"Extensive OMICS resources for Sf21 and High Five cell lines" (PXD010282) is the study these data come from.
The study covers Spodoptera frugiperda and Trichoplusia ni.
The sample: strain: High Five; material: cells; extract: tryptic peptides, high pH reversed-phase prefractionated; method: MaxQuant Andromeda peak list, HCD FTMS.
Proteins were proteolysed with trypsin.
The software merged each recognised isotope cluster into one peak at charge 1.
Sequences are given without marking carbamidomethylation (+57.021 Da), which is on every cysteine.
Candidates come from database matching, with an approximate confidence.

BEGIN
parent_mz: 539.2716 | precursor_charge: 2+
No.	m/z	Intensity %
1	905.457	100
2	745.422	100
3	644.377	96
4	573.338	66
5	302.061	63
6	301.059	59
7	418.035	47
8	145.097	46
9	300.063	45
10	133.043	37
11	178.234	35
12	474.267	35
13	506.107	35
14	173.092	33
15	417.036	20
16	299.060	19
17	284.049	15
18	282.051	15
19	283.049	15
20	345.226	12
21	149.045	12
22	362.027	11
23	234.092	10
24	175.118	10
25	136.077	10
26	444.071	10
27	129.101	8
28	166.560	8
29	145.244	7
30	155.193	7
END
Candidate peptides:
- TACTAVEIGR, very strong
Mods: only the fixed ones; Formula: C43H76N14O16S; Backbone bonds with an ion: 7 of 9; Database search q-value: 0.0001; Organism: Trichoplusia ni
Peak assignments:
ion	m/z
y8	905.457
y7	745.422
y6	644.377
y5	573.338
a2	145.097
immonium C(cam)	133.043
y4	474.267
b2	173.092
y3	345.226
y1	175.118